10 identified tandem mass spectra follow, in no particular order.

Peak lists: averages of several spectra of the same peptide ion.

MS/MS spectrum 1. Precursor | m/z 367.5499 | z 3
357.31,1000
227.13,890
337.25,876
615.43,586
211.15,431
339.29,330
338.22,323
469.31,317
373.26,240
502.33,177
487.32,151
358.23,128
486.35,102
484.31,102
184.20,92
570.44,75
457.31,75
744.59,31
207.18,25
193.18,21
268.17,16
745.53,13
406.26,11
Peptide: KPELFEPLK
Probability: 0.90
Calculated mass: 1099.6277 Da
Bonds covered: 2 of 8
Order not shown by the fragments: K1-F5, P7-K9
Peak labels:
357.31 → y3
486.35 → y4
615.43 → b5
744.59 → b6
339.29 → y3-H2O
337.25 → b3-H2O
358.23 → y3 isotope
745.53 → b6 isotope

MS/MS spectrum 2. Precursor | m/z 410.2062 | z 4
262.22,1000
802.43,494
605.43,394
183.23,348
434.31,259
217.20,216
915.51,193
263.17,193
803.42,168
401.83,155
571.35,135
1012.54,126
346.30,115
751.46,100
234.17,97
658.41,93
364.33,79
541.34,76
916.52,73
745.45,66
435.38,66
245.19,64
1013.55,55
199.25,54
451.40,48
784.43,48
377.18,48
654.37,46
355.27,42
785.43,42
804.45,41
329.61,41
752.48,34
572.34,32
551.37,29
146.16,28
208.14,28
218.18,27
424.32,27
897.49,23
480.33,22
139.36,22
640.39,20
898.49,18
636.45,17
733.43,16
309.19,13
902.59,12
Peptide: FDLLHPLGSSHGDSR
Probability: 0.99
Calculated mass: 1636.7958 Da
Bonds covered: 9 of 14
Order not shown by the fragments: F1-H5, S14-R15
Peak labels:
262.22 → y2
377.18 → y3
434.31 → y4
571.35 → y5
658.41 → y6
745.45 → y7
802.43 → y8
401.83 → y8(2+)
915.51 → y9
1012.54 → y10
364.33 → y7-H2O(2+)
784.43 → y8-H2O
897.49 → y9-H2O
435.38 → y4 isotope
572.34 → y5 isotope
803.42 → y8 isotope
916.52 → y9 isotope
1013.55 → y10 isotope

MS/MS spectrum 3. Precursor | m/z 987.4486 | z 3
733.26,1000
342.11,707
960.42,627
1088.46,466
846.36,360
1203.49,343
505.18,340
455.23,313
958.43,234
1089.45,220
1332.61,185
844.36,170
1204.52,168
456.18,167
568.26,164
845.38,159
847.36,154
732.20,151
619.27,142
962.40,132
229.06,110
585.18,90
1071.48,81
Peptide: IVEILEM[Oxidation]NPEDEAEEDGANIDLDSQR
Probability: 0.90
Calculated mass: 2959.3241 Da
Bonds covered: 12 of 25
Order not shown by the fragments: I1-E3, E6-M7, P9-E14, G17-A18, D21-L22, D23-R26
Peak labels:
505.18 → y4
733.26 → y6
846.36 → y7
960.42 → y8
1088.46 → y10
1203.49 → y11
1332.61 → y12
342.11 → b3
455.23 → b4
568.26 → b5
844.36 → b7
958.43 → b8
1071.48 → y10-NH3
847.36 → y7 isotope
1089.45 → y10 isotope
1204.52 → y11 isotope

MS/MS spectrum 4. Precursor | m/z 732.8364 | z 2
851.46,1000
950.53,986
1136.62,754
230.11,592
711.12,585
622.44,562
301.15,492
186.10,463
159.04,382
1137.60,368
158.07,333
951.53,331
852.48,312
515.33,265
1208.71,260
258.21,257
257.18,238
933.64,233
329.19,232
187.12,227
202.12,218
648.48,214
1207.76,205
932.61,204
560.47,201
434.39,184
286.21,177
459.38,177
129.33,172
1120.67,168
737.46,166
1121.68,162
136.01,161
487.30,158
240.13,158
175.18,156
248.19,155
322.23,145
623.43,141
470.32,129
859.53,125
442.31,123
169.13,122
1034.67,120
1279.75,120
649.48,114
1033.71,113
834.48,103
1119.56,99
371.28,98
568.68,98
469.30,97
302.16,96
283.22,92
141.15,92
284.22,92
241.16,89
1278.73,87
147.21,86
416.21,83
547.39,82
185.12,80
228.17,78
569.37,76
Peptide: GGDVWVNDYHFR
Probability: 0.99
Calculated mass: 1463.6582 Da
Bonds covered: 9 of 11
Order not shown by the fragments: G1-D3
Peak labels:
175.18 → y1
322.23 → y2
459.38 → y3
622.44 → y4
737.46 → y5
851.46 → y6
950.53 → y7
1136.62 → y8
230.11 → b3
329.19 → b4
515.33 → b5
442.31 → y3-NH3
834.48 → y6-NH3
1119.56 → y8-NH3
202.12 → a3
487.30 → a5
136.01 → Y immonium
159.04 → W immonium
623.43 → y4 isotope
852.48 → y6 isotope
951.53 → y7 isotope
1137.60 → y8 isotope

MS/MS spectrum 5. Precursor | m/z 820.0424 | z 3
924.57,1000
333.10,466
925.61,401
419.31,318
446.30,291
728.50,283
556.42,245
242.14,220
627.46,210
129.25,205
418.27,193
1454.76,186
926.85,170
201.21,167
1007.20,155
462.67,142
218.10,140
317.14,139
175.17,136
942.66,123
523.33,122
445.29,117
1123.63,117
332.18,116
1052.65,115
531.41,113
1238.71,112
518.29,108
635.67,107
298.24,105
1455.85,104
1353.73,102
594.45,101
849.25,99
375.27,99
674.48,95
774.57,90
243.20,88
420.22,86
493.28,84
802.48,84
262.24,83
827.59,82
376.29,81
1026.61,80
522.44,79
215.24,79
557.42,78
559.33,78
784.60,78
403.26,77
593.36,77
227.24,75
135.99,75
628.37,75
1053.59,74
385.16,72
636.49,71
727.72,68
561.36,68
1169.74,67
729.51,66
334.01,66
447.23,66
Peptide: GC[Carbamidomethyl]DIC[Carbamidomethyl]GVEITDDAQPVTAHPFR
Probability: 0.99
Calculated mass: 2457.1053 Da
Bonds covered: 18 of 21
Order not shown by the fragments: G1-C2, C5-G6, P20-F21
Peak labels:
175.17 → y1
419.31 → y3
556.42 → y4
627.46 → y5
728.50 → y6
827.59 → y7
924.57 → y8
1052.65 → y9
1123.63 → y10
1238.71 → y11
1353.73 → y12
1454.76 → y13
727.72 → y13(2+)
784.60 → y14(2+)
523.33 → y14(3+)
849.25 → y15(2+)
1007.20 → y18(2+)
218.10 → b2
333.10 → b3
332.18 → b6(2+)
418.27 → a4
420.22 → y3 isotope
557.42 → y4 isotope
628.37 → y5 isotope
729.51 → y6 isotope
925.61 → y8 isotope
1053.59 → y9 isotope
1455.85 → y13 isotope

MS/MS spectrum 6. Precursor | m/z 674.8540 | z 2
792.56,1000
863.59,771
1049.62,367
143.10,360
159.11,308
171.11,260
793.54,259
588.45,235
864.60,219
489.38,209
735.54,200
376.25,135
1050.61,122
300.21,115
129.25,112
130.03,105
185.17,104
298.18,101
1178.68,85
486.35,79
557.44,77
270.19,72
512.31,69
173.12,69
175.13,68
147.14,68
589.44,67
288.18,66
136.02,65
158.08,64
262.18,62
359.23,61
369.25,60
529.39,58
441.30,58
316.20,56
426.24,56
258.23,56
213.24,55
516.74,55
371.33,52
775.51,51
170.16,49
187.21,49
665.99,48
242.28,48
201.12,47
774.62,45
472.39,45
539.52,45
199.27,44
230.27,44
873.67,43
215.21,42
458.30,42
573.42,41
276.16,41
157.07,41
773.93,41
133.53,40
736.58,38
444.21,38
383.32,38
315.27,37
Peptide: GLEWAGFVLNSR
Probability: 0.99
Calculated mass: 1347.6935 Da
Bonds covered: 10 of 11
Order not shown by the fragments: G1-L2
Peak labels:
175.13 → y1
262.18 → y2
376.25 → y3
489.38 → y4
588.45 → y5
735.54 → y6
792.56 → y7
863.59 → y8
1049.62 → y9
1178.68 → y10
171.11 → b2
300.21 → b3
486.35 → b4
557.44 → b5
359.23 → y3-NH3
472.39 → y4-NH3
774.62 → y7-H2O
775.51 → y7-NH3
143.10 → a2
458.30 → a4
529.39 → a5
665.99 → prec-H2O(2+)
159.11 → W immonium
589.44 → y5 isotope
736.58 → y6 isotope
793.54 → y7 isotope
864.60 → y8 isotope
1050.61 → y9 isotope

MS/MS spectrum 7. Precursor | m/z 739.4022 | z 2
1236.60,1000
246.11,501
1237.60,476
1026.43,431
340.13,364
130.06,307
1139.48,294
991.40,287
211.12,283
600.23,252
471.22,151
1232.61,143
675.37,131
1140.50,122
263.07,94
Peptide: KLPLEMEYIDVK
Probability: 0.90
Calculated mass: 1476.7898 Da
Bonds covered: 5 of 11
Order not shown by the fragments: E5-D10, V11-K12
Peak labels:
246.11 → y2
1026.43 → y8
1139.48 → y9
1236.60 → y10
675.37 → y11(2+)
1232.61 → b10
130.06 → y1-NH3
1140.50 → y9 isotope
1237.60 → y10 isotope

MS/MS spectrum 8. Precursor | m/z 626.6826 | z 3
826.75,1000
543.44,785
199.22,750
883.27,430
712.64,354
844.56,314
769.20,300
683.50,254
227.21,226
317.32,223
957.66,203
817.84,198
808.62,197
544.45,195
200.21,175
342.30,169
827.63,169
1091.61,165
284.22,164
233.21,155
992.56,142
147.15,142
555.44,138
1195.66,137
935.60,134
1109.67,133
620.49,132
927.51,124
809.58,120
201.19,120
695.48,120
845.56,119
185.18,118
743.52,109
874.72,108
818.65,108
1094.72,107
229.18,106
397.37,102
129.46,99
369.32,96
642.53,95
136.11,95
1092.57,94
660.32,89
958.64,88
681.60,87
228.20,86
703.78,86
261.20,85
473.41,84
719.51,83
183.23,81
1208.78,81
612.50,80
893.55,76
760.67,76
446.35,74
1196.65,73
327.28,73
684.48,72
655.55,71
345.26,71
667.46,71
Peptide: ILDLSQNHLTTVPEGIK
Probability: 0.99
Calculated mass: 1877.0258 Da
Bonds covered: 14 of 16
Order not shown by the fragments: S5-Q6, G15-I16
Peak labels:
147.15 → y1
317.32 → y3
446.35 → y4
543.44 → y5
642.53 → y6
743.52 → y7
844.56 → y8
957.66 → y9
1094.72 → y10
1208.78 → y11
712.64 → y13(2+)
769.20 → y14(2+)
826.75 → y15(2+)
883.27 → y16(2+)
227.21 → b2
342.30 → b3
199.22 → a2
893.55 → a8
544.45 → y5 isotope
845.56 → y8 isotope
958.64 → y9 isotope

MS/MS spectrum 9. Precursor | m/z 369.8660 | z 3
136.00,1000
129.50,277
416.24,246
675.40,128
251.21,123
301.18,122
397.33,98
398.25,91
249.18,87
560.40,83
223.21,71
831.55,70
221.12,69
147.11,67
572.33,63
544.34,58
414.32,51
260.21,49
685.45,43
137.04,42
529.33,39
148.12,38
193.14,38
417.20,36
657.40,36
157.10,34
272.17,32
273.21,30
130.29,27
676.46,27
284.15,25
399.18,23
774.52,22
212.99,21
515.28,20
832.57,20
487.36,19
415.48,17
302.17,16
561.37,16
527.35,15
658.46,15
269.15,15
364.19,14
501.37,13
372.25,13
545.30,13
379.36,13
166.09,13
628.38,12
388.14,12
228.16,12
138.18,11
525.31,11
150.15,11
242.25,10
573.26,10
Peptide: IYGVDYHLK
Probability: 0.99
Calculated mass: 1106.5760 Da
Bonds covered: 7 of 8
Order not shown by the fragments: I1-Y2
Peak labels:
147.11 → y1
260.21 → y2
397.33 → y3
560.40 → y4
675.40 → y5
774.52 → y6
831.55 → y7
416.24 → y7(2+)
657.40 → y5-H2O
249.18 → a2
136.00 → Y immonium
561.37 → y4 isotope
658.46 → y5-H2O isotope
676.46 → y5 isotope
832.57 → y7 isotope

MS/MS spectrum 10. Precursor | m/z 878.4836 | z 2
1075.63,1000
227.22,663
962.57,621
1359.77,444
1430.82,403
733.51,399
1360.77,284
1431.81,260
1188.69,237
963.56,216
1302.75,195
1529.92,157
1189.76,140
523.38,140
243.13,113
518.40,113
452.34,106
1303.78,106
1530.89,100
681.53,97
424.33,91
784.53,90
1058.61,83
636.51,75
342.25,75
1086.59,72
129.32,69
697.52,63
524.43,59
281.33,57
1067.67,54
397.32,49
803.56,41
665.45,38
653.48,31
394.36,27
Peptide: ILVAGNILNDSQITER
Probability: 0.99
Calculated mass: 1754.9527 Da
Bonds covered: 9 of 15
Order not shown by the fragments: N9-D10, S11-Q12, I13-R16
Peak labels:
518.40 → y4
733.51 → y6
962.57 → y8
1075.63 → y9
1188.69 → y10
1302.75 → y11
1359.77 → y12
1430.82 → y13
1529.92 → y14
227.22 → b2
397.32 → b4
681.53 → b7
1058.61 → y9-NH3
653.48 → a7
963.56 → y8 isotope
1189.76 → y10 isotope
1303.78 → y11 isotope
1360.77 → y12 isotope
1431.81 → y13 isotope
1530.89 → y14 isotope

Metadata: Biological source: Zea mays. Tandem mass spectra were obtained by HCD. Fragment masses are of low resolution, good to about 0.5 m/z.